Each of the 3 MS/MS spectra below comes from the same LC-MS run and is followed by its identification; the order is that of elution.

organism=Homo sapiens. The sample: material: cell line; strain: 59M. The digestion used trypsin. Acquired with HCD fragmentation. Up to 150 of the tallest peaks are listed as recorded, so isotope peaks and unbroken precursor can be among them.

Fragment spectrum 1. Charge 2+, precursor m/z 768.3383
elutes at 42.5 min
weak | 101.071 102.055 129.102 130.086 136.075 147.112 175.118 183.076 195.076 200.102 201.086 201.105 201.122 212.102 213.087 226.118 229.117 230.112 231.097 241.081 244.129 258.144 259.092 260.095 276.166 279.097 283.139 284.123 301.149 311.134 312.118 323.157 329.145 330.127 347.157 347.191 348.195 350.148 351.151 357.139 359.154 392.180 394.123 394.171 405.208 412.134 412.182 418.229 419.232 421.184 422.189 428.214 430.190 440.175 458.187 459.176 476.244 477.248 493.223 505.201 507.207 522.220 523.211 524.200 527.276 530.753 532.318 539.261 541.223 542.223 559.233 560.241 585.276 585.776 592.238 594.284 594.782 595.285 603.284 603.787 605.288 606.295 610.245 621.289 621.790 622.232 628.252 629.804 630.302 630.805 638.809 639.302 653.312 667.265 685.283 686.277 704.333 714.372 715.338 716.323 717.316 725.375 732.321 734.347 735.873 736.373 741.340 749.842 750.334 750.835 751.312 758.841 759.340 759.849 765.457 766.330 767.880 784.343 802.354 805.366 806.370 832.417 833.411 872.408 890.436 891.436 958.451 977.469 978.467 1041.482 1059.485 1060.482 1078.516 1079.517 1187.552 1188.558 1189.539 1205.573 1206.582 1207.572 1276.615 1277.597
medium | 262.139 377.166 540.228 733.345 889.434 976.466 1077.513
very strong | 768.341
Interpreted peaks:
175.118,y(1) +R
276.166,y(2) +T
405.208,y(3) +E
476.244,y(4) +A
605.288,y(5) +E
733.345,y(6) +Q
832.417,y(7) +V
889.434,y(8) +G
976.466,y(9) +S
1077.513,y(10) +T
539.261,y(10)++
1205.573,y(11) +Q
603.284,y(11)++
1276.615,y(12) +A
638.809,y(12)++
259.092,b(2) +EE
330.127,b(3) +A
458.187,b(4) +Q
559.233,b(5) +T
802.354,b(8) +SGV
715.338,y(6)-H2O
716.323,y(6)-NH3
872.408,y(8)-NH3
958.451,y(9)-H2O
1187.552,y(11)-H2O
594.284,y(11)-H2O++
629.804,y(12)-H2O++
241.081,b(2)-H2O
312.118,b(3)-H2O
440.175,b(4)-H2O
541.223,b(5)-H2O
628.252,b(6)-H2O
685.283,b(7)-H2O
784.343,b(8)-H2O
102.055,a(1)
231.097,a(2)
430.190,a(4)
758.841,parent-H2O++
183.076,int EA-H2O
200.102,int AQ
201.086,int EA
212.102,int QT-H2O
226.118,int SGV-H2O
230.112,int QT
244.129,int SGV
283.139,int AQT-H2O
301.149,int AQT
311.134,int EAQ-H2O
329.145,int EAQ
428.214,int VQEA
101.071,immonium Q
201.105,int AQ iso1
260.095,b(2) iso1
477.248,y(4) iso1
542.223,b(5)-H2O iso1
560.241,b(5) iso1
594.782,y(11)-H2O++ iso1
595.285,y(11)-H2O++ iso2
603.787,y(11)++ iso1
606.295,y(5) iso1
630.302,y(12)-H2O++ iso1
630.805,y(12)-H2O++ iso2
734.347,y(6) iso1
759.340,parent-H2O++ iso1
890.436,y(8) iso1
891.436,y(8) iso2
977.469,y(9) iso1
978.467,y(9) iso2
1078.516,y(10) iso1
1079.517,y(10) iso2
1188.558,y(11)-H2O iso1
1206.582,y(11) iso1
Candidates: {"EEAQTSGVQEAETR isolated at M+1": "90%"}
Monoisotopic mass: 1533.6907 Da | Explained intensity: 32% | Species: Homo sapiens

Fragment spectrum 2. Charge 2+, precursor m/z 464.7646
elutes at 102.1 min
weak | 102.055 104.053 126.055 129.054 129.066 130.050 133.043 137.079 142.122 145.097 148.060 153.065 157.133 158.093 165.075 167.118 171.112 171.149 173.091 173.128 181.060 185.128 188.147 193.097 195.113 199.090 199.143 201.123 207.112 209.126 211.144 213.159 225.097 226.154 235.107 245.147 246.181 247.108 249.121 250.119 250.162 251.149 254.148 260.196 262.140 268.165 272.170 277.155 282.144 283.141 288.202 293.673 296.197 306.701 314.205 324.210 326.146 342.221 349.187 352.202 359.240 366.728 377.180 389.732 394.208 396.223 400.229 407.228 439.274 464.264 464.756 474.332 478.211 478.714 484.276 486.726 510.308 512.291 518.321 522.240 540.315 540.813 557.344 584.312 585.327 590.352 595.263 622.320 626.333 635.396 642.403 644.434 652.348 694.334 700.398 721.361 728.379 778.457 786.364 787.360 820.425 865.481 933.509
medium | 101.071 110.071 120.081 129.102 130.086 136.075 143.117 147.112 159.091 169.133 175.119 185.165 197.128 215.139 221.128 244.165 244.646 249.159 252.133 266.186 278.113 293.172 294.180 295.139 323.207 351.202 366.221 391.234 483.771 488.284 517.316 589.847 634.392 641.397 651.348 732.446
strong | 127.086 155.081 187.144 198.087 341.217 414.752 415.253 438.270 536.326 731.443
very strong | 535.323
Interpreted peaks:
147.112,y(1) +K
244.165,y(2) +P
341.217,y(3) +P
438.270,y(4) +P
535.323,y(5) +P
268.165,y(5)++
634.392,y(6) +V
731.443,y(7) +P
414.752,y(8)++ +P
198.087,b(2) +[Carbamyl]-GP
295.139,b(3) +P
394.208,b(4) +V
129.102,y(1)-H2O
130.086,y(1)-NH3
226.154,y(2)-H2O
323.207,y(3)-H2O
167.118,int PP-CO
169.133,int PV-CO
195.113,int PP
197.128,int PV
294.180,int PPV
391.234,int PPVP
488.284,int PPVPP
199.090,b(2) iso1
324.210,y(3)-H2O iso1
342.221,y(3) iso1
415.253,y(8)++ iso1
439.274,y(4) iso1
536.326,y(5) iso1
635.396,y(6) iso1
732.446,y(7) iso1
Candidates: {"[Carbamyl]-GPPVPPPPK": "99%"}
Monoisotopic mass: 927.5178 Da | Explained intensity: 49% | Species: Homo sapiens

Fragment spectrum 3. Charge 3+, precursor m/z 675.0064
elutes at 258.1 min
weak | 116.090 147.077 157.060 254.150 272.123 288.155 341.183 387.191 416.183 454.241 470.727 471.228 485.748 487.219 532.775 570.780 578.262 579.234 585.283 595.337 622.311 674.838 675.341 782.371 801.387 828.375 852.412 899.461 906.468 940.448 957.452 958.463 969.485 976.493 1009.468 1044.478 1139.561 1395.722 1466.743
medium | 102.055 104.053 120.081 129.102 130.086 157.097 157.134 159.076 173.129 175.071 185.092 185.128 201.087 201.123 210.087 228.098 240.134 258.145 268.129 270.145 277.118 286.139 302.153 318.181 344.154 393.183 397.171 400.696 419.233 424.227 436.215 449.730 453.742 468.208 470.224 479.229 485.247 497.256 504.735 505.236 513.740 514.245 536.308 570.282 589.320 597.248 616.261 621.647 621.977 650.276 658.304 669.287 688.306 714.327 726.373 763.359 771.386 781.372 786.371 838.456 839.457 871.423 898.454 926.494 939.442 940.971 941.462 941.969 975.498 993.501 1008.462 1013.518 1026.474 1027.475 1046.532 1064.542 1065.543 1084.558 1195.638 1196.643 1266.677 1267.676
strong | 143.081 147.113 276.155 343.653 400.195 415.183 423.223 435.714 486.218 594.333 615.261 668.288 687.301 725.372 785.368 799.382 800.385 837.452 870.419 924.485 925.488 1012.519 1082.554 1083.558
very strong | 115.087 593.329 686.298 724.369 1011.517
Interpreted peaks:
147.113,y(1) +K
276.155,y(2) +E
423.223,y(3) +F
536.308,y(4) +L
593.329,y(5) +G
724.369,y(6) +M
837.452,y(7) +L
419.233,y(7)++
924.485,y(8) +S
1011.517,y(9) +S
1082.554,y(10) +A
1195.638,y(11) +L
1266.677,y(12) +A
1395.722,y(13) +E
1466.743,y(14) +A
940.971,y(18)++
143.081,b(1) +[Carbamyl]-V
240.134,b(2) +P
828.375,b(8)
129.102,y(1)-H2O
130.086,y(1)-NH3
258.145,y(2)-H2O
906.468,y(8)-H2O
453.742,y(8)-H2O++
993.501,y(9)-H2O
497.256,y(9)-H2O++
1064.542,y(10)-H2O
532.775,y(10)-H2O++
589.320,y(11)-H2O++
115.087,a(1)
147.077,int SS-CO
157.060,int SS-H2O
157.097,int PS-CO
157.134,int AL-CO
159.076,int AS
173.129,int SL-CO
175.071,int SS
185.092,int PS
185.128,int AL
201.087,int EA
201.123,int SL
268.129,int PST-H2O
270.145,int SSL-H2O
272.123,int AEA
277.118,int FE
286.139,int PST
288.155,int SSL
302.153,int LMG
318.181,int GLF
415.183,int PSTE
486.218,int PSTEA
615.261,int PSTEAE
102.055,immonium E
104.053,immonium M
120.081,immonium F
116.090,a(1) iso1
416.183,int PSTE iso1
424.227,y(3) iso1
454.241,y(8)-H2O++ iso1
487.219,int PSTEA iso1
594.333,y(5) iso1
595.337,y(5) iso2
616.261,int PSTEAE iso1
725.372,y(6) iso1
726.373,y(6) iso2
838.456,y(7) iso1
839.457,y(7) iso2
925.488,y(8) iso1
926.494,y(8) iso2
1012.519,y(9) iso1
1013.518,y(9) iso2
1065.543,y(10)-H2O iso1
1083.558,y(10) iso1
1084.558,y(10) iso2
1196.643,y(11) iso1
1267.676,y(12) iso1
Candidates: {"[Carbamyl]-VPSTEAEALASSLMGLFEK": "99%"}
Monoisotopic mass: 2021.9980 Da | Explained intensity: 62% | Species: Homo sapiens